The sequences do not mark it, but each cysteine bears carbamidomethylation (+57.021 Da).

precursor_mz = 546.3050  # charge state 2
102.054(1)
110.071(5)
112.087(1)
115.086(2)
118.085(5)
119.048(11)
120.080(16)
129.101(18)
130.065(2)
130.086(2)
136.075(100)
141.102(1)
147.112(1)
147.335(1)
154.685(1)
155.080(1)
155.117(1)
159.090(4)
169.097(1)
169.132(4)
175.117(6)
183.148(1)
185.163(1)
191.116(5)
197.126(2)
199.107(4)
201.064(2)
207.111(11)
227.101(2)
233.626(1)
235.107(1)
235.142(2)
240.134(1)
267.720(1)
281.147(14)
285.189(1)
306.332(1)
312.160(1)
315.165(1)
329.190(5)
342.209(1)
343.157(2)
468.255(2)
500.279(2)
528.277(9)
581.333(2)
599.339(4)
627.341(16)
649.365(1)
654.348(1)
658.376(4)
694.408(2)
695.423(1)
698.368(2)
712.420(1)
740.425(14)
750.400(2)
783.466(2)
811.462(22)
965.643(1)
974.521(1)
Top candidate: KGVGGEVLAYV
Conf.: 99%
Mods: none
Chemical formula: C50H82N12O15
Calculated monoisotopic mass: 1090.6023 Da
Explained intensity: 63%
Backbone bonds with an ion: 7 of 10
From protein: Small ribosomal subunit protein uS8 (rpsH, P49399)
Observed mass: 1090.595 Da
Stretches of unproven order: K1-V3, G5-E6
Annotation:
  102.054 immonium E
  118.085 y(1)
  136.075 immonium Y
  169.097 b(2)-NH3
  191.116 b(5)-H2O^2+
  207.111 internal AY-CO
  235.107 internal AY
  281.147 y(2)
  285.189 b(3)
  342.209 b(4)
  343.157 internal VGGE
  500.279 a(6)
  528.277 b(6)
  627.341 b(7)
  740.425 b(8)
  750.400 y(7)
  783.466 a(9)
  811.462 b(9)
  974.521 b(10)

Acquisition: The sample was taken from Streptomyces coelicolor A3(2). Peptides were produced with trypsin as the protease. These are HCD spectra acquired on Q Exactive.